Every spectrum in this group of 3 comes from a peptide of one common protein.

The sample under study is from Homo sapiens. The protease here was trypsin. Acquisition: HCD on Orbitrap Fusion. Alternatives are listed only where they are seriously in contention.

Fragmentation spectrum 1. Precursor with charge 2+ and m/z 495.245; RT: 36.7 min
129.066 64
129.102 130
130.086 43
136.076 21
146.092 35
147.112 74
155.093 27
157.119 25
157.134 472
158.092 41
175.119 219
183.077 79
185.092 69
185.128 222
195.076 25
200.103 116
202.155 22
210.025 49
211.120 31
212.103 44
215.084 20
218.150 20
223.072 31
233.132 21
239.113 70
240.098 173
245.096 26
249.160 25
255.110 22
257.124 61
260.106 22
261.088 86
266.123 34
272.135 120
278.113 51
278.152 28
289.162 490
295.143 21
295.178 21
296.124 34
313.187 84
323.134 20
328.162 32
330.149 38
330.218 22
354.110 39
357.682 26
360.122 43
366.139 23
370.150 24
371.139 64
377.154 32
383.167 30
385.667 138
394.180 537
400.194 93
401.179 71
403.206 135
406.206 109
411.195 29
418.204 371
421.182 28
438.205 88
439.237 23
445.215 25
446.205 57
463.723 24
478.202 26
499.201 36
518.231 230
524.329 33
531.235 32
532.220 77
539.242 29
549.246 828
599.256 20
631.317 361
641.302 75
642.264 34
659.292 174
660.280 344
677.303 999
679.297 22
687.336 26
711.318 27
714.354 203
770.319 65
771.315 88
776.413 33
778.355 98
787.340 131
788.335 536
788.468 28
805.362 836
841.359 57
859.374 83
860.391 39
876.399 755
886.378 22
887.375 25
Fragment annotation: y5 (677.30), y6 (805.36), y4 (549.25), y7 (876.40), y6-H2O^2+ (394.18), y6-NH3 (788.34), y2 (289.16), a2 (157.13), y3 (418.20), y5-NH3 (660.28), b2 (185.13), y1 (175.12), y5-H2O (659.29), y2-NH3 (272.14), internal AQ (200.10), y3-H2O (400.19), internal ME (261.09), b3 (313.19), y7-NH3 (859.37), y4-NH3 (532.22), y3-NH3 (401.18), internal QQ (257.12), y1-NH3 (158.09), y5-H2O^2+ (330.15), y4-H2O^2+ (266.12), internal AQQ (328.16), y4-H2O (531.24), internal QM (260.11), b3-H2O (295.18)
Sequence: LAQQMENR, probability 99%

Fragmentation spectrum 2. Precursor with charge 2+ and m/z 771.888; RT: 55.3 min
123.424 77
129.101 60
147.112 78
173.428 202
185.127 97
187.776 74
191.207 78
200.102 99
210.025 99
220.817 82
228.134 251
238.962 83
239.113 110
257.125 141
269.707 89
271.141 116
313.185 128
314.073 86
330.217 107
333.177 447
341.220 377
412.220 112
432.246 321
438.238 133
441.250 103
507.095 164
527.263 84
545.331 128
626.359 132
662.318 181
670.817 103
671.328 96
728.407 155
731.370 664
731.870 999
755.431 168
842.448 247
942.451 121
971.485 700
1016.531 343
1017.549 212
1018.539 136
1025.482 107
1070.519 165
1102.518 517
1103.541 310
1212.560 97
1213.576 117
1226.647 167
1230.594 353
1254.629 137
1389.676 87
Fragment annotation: b8 (971.49), y10 (1102.52), y11 (1230.59), y8 (842.45), y7 (728.41), b11 (1254.63), b3 (313.19), y11-NH3 (1213.58), y3-H2O (271.14), internal PSVQ (412.22), b4 (441.25), y12-H2O^2+ (670.82), b2 (185.13), y11-H2O (1212.56)
Sequence: LAQQMENRPSVQAA, probability 99%

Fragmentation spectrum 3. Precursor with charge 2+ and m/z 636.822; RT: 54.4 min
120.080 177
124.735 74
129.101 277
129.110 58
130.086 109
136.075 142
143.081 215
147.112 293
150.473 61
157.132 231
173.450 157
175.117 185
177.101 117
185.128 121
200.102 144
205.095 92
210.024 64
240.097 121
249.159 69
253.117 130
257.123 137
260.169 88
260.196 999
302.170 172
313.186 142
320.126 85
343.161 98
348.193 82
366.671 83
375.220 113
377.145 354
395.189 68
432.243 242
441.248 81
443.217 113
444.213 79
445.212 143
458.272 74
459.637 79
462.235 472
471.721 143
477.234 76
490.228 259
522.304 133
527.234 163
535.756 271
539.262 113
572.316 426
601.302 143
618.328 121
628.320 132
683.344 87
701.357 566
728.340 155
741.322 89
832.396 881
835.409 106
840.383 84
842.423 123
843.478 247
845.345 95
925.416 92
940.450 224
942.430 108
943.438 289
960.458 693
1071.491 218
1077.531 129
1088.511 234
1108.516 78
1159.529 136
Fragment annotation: y7 (832.40), y8 (960.46), y6 (701.36), y5 (572.32), y8-NH3 (943.44), y9-H2O^2+ (535.76), y9 (1088.51), a2 (157.13), y9-NH3 (1071.49), y3 (302.17), y8-H2O^2+ (471.72), b3 (313.19), b2 (185.13), y6-H2O (683.34), b4 (441.25), b8-H2O^2+ (477.23), y4 (458.27)
Sequence: LAQQMENRPSV, probability 99%

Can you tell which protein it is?
Chromatin target of PRMT1 protein (CHTOP, Q9Y3Y2).

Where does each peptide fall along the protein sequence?
LAQQMENR (55-62), LAQQMENRPSV (55-65), LAQQMENRPSVQAA (55-68).

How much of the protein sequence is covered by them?
Coverage by residue: 14 of 248 (6%).